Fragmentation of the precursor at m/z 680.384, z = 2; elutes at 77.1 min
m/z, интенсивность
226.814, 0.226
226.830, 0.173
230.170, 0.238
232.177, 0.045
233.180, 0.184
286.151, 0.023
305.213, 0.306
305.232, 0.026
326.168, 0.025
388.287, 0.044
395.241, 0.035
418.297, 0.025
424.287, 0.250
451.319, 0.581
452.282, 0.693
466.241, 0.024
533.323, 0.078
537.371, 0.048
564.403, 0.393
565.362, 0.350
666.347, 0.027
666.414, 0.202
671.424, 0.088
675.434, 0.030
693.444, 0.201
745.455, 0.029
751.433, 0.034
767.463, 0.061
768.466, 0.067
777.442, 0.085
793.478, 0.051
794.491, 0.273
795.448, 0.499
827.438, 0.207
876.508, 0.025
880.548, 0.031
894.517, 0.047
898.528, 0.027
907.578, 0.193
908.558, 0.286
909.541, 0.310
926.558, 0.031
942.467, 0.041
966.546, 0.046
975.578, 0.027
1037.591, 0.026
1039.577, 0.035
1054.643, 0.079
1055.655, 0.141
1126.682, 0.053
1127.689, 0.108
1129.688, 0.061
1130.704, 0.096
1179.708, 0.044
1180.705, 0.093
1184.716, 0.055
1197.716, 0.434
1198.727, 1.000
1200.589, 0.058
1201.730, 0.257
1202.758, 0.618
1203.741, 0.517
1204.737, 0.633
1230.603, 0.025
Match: (tmtpro)-LDFLTYQR - 90%
Theoretical neutral mass: 1358.7519 Da
Intensity explained: 8%
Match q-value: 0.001
Source protein: DNA repair protein RecN (recN, Q6MII4)
Position in protein: 198-205
Species: Bdellovibrio bacteriovorus
Observed mass: 1358.753 Da
Stretches of unproven order: F3-L4, Y6-R8
Identified fragments: 286.15 [y2-NH3]; 305.21 [tag ion]; 418.30 [b1]; 466.24 [y3]; 533.32 [b2]; 793.48 [b4]; 827.44 [y6]; 876.51 [b5-H2O]; 894.52 [b5]; 942.47 [y7]; 1039.58 [b6-H2O]

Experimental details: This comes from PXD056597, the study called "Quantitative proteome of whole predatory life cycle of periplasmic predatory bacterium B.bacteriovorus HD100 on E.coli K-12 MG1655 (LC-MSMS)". Sampled organism(s): Bdellovibrio bacteriovorus HD100. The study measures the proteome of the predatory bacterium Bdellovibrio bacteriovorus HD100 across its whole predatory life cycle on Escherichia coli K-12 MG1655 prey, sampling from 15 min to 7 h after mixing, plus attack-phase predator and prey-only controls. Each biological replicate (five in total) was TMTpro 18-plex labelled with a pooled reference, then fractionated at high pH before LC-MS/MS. Experimental condition: strain: HD100 and K-12 MG1655; material: cell pellet; genotype: wild type; medium: Ca/HEPES buffer. The protein sample was treated with trypsin for digestion. The experiment used Orbitrap Fusion Lumos as its mass spectrometer.